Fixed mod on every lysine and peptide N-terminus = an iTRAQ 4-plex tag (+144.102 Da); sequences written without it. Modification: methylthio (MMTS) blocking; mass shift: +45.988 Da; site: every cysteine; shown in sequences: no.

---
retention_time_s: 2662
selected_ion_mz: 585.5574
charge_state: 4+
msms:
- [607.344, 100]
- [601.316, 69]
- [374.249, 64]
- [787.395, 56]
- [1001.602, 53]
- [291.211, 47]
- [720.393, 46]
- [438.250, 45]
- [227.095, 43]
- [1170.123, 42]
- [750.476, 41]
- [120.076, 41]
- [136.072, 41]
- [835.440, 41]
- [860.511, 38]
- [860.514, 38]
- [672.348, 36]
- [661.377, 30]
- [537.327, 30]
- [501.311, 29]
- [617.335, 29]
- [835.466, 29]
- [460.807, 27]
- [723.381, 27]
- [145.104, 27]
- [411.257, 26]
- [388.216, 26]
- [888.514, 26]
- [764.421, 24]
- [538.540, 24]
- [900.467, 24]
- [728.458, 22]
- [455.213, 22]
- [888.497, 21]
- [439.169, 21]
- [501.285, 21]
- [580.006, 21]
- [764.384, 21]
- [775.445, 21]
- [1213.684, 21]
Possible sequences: {"EKDGGIIPDPEIDAYM[Oxidation]K": "99%"}
Modified residues: oxidation on M16
Molecular formula: C95[13C]9H167N22[15N]3O33S
Error: -3.7 ppm
Intensity explained: 46%
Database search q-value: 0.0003
Precursor neutral mass: 2338.200 Da
Order not fixed by the main ion series: E1-D3, P8-D9, P10-E11, I12-D13
What each peak is: 291.211 y1, 388.216 b5++, 438.250 y2, 455.213 DPEI internal, 601.316 y3, 607.344 b9++, 661.377 b3, 672.348 y4, 720.393 b11++, 723.381 y5-CH4SO, 860.511 a6, 888.497 b6, 900.467 y6, 1001.602 b7, 1170.123 parent++, 1213.684 b9

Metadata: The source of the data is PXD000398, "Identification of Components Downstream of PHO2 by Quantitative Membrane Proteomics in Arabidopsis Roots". The origin of the sample is Arabidopsis thaliana. The study searched for proteins downstream of the ubiquitin-conjugating enzyme PHO2 in Arabidopsis roots. It used iTRAQ-labelled quantitative membrane proteomics, comparing wild type and the pho2 mutant under two phosphate growth conditions, with SCX-fractionated replicate sets. Root membrane proteins were digested with trypsin, labelled with iTRAQ 4-plex and fractionated by SCX. LC-MS/MS ran on a Waters Q-TOF Premier (replicate 1) or an AB SCIEX TripleTOF 5600 (replicates 2 and 3). Sample conditions: material: root; fraction: SCX fraction 48. Proteins were digested with trypsin. Measured on TripleTOF 5600.